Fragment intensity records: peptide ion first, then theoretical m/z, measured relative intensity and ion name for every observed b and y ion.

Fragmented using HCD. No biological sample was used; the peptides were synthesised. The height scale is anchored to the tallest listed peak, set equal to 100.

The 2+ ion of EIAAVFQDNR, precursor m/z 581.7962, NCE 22
(175.1190,1) [y1+]
(243.1339,20) [b2+]
(289.1619,6) [y2+]
(314.1711,13) [b3+]
(340.1616,2) [y5++]
(385.2082,18) [b4+]
(389.6957,5) [y6++]
(404.1888,9) [y3+]
(425.2143,4) [y7++]
(460.7329,14) [y8++]
(484.2766,16) [b5+]
(517.2749,2) [y9++]
(532.2474,20) [y4+]
(631.3450,3) [b6+]
(679.3158,100) [y5+]
(759.4036,1) [b7+]
(778.3842,41) [y6+]
(849.4213,21) [y7+]
(874.4305,1) [b8+]
(920.4584,43) [y8+]

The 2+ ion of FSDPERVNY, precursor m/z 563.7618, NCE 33
(182.0812,5) [y1+]
(235.1077,11) [b2+]
(296.1241,2) [y2+]
(350.1347,5) [b3+]
(389.1981,16) [y6++]
(395.1925,1) [y3+]
(416.2034,1) [b7++]
(446.7116,1) [y7++]
(473.2249,1) [b8++]
(551.2936,5) [y4+]
(680.3362,5) [y5+]
(732.3311,4) [b6+]
(777.3890,100) [y6+]
(831.3995,2) [b7+]
(892.4159,24) [y7+]
(945.4424,4) [b8+]
(979.4479,21) [y8+]

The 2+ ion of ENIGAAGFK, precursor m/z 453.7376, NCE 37
(147.1128,73) [y1+]
(244.0928,33) [b2+]
(294.1812,30) [y2+]
(351.2027,46) [y3+]
(422.2398,50) [y4+]
(493.2769,27) [y5+]
(550.2984,100) [y6+]
(663.3824,21) [y7+]

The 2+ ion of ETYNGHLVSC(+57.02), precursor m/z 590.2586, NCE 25
(179.0485,48) [y1+]
(231.0975,7) [b2+]
(266.0805,100) [y2+]
(672.3134,8) [y6+]
(786.3563,11) [y7+]
(914.4366,27) [b8+]
(949.4196,18) [y8+]
(1001.4687,10) [b9+]

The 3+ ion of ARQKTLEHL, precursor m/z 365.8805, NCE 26
(132.1019,29) [y1+]
(228.1455,22) [b2+]
(269.1608,51) [y2+]
(293.1770,38) [b5++]
(356.2041,25) [b3+]
(398.2034,26) [y3+]
(482.7698,100) [b8++]
(484.2990,80) [b4+]
(511.2875,49) [y4+]
(612.3351,23) [y5+]

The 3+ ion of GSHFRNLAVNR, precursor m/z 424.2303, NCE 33
(145.0608,4) [b2+]
(175.1190,18) [y1+]
(194.6188,1) [y3++]
(230.1373,1) [y4++]
(282.1197,6) [b3+]
(289.1619,10) [y2+]
(293.1483,5) [b5++]
(350.1697,9) [b6++]
(388.2303,28) [y3+]
(406.7117,5) [b7++]
(421.7514,15) [y7++]
(429.1881,1) [b4+]
(442.2303,5) [b8++]
(459.2674,34) [y4+]
(491.7645,1) [b9++]
(495.2856,100) [y8++]
(563.8151,29) [y9++]
(572.3515,6) [y5+]
(585.2892,2) [b5+]
(607.3311,2) [y10++]
(686.3944,9) [y6+]
(699.3322,5) [b6+]
(812.4162,1) [b7+]
(883.4533,2) [b8+]

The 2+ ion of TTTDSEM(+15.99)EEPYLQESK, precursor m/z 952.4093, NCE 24
(147.1128,6) [y1+]
(203.1026,15) [b2+]
(234.1448,23) [y2+]
(363.1874,21) [y3+]
(419.1772,11) [b4+]
(491.2460,41) [y4+]
(506.2093,5) [b5+]
(604.3301,23) [y5+]
(851.3616,19) [y14++]
(864.4462,100) [y7+]
(911.3299,5) [b8+]
(993.4888,29) [y8+]
(1040.3724,20) [b9+]
(1122.5314,18) [y9+]
(1269.5668,18) [y10+]
(1398.6094,13) [y11+]
(1485.6414,11) [y12+]
(1600.6683,6) [y13+]